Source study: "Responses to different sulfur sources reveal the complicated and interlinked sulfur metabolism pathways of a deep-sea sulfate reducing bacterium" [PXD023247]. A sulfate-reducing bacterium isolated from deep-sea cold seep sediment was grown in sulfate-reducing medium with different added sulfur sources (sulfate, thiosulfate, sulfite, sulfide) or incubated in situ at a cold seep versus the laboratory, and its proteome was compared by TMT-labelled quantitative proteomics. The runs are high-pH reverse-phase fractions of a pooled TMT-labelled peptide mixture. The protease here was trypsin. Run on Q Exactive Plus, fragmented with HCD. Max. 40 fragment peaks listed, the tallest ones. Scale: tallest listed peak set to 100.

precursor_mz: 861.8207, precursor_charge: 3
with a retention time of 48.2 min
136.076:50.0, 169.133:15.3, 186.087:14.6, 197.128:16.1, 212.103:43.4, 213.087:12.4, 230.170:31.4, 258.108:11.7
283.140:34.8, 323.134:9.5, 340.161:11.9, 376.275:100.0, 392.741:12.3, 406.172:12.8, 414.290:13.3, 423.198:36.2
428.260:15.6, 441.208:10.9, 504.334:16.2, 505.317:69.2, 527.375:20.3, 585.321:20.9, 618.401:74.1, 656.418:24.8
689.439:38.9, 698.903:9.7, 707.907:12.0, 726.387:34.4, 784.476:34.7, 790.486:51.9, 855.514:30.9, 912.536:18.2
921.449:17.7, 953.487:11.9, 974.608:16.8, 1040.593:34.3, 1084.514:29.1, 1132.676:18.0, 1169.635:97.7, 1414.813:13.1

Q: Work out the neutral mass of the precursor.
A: By the relation M = (m/z − 1.00728) × 3, M is 2582.440 Da.

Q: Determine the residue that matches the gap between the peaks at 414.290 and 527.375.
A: The peaks are 113.085 apart, matching leucine or isoleucine (L/I) with residue mass 113.084.

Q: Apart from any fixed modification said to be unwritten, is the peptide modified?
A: Yes, modified as follows: a TMT 6/10/11-plex tag on the N-terminus and a TMT 6/10/11-plex tag on K21.

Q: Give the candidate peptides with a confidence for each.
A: [TMT6plex]-ALLEQAGQEPNAGTIATALEK[TMT6plex] (confident)

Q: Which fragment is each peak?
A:
  186.087 internal GQ
  212.103 internal PN
  230.170 tag ion
  258.108 internal EQ
  283.140 internal PNA
  340.161 internal PNAG
  376.275 y1
  414.290 b2
  441.208 internal PNAGT
  505.317 y2
  527.375 b3
  618.401 y3
  656.418 b4
  689.439 y4
  698.903 y12-H2O(2+)
  707.907 y12(2+)
  784.476 b5
  790.486 y5
  855.514 b6
  912.536 b7
  974.608 y7
  1040.593 b8
  1132.676 y9
  1169.635 b9
  1414.813 y12

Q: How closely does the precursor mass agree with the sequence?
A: The calculated m/z is 861.8180, so the error is +3.1 ppm.